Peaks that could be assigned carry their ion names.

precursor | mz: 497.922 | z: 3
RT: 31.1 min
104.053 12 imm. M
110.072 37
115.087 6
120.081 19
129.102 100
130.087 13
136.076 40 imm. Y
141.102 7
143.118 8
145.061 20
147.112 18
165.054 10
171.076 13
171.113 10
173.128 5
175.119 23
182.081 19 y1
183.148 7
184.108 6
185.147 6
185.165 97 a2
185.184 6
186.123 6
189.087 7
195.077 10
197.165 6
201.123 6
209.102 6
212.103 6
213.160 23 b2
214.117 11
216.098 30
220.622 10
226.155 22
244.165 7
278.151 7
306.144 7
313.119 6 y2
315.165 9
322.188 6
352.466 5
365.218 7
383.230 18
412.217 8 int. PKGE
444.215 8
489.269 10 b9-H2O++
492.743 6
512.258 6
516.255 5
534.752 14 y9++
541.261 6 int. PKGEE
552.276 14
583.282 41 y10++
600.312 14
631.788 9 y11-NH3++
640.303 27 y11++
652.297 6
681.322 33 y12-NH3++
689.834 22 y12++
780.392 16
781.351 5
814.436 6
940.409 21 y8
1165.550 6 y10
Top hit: IVNPKGEEKPSMY (high, 99%)
PTMs: none
Molecular formula: C66H106N16O21S
Theoretical neutral mass: 1490.7439 Da
Bonds covered: 7 of 12
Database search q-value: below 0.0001
Neutral mass: 1490.744 Da
Stretches of unproven order: G6-S11
Probably co-isolated: SGAVEETFR (2+, m/z 498.24): b2 145.061, y1 175.119, b3 216.098, b4 315.165, y2 322.188, y4 552.276, y6 780.392

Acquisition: Sample organism: Homo sapiens. Peptides were produced with trypsin as the protease. Fragment spectra were generated by HCD and measured on Q Exactive HF-X.